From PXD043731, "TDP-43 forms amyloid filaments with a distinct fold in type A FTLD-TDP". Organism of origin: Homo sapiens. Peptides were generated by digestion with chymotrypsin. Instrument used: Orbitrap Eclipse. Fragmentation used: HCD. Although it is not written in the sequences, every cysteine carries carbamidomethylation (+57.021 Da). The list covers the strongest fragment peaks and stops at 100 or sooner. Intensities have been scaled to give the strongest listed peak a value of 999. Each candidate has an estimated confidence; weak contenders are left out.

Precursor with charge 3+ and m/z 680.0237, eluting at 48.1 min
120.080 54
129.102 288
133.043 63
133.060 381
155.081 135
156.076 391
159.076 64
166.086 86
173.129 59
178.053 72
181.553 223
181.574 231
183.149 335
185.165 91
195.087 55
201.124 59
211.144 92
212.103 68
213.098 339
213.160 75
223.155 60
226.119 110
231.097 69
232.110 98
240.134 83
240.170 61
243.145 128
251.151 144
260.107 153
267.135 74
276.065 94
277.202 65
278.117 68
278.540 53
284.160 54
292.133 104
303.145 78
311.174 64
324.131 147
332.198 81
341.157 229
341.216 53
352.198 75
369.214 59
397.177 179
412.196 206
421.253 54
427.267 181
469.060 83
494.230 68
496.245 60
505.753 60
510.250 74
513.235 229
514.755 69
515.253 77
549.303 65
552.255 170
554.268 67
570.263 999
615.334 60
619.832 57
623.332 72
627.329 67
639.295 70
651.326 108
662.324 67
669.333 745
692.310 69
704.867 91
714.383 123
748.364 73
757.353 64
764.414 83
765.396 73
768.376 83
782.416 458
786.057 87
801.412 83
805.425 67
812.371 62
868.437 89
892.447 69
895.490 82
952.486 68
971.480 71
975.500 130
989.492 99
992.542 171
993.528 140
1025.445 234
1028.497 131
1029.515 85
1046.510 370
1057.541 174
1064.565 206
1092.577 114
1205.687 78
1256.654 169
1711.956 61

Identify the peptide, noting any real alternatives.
{"NKALGTESSTGPILVGTAQGH": "98%"}

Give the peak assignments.
ion	m/z
y1	156.08
y2	213.10
y3	341.16
y4	412.20
y5	513.24
y6	570.26
y7	669.33
y8	782.42
y9	895.49
y10	992.54
b2	243.15
b4	427.27
b7	714.38
b8	801.41
b10	989.49
b11	1046.51
b13	1256.65
y2-H2O	195.09
y3-NH3	324.13
y6-H2O	552.26
y7-H2O	651.33
y8-H2O	764.41
y8-NH3	765.40
b2-NH3	226.12
b10-H2O	971.48
b11-H2O	1028.50
b11-H2O²⁺	514.76
b17-NH3²⁺	805.43
internal GP	155.08
internal GT	159.08
internal PI-CO	183.15
internal LV-CO	185.17
internal PI	211.14
internal LV	213.16
internal TE	231.10
internal TGPI	369.21
b11-H2O²⁺ iso1	515.25

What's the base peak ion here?
m/z 570.263, ion y6, the last 6 residues (GTAQGH), charge 1+.

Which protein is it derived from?
Vacuolar protein sorting-associated protein 18 homolog (VPS18, Q9P253), residues 148 to 168.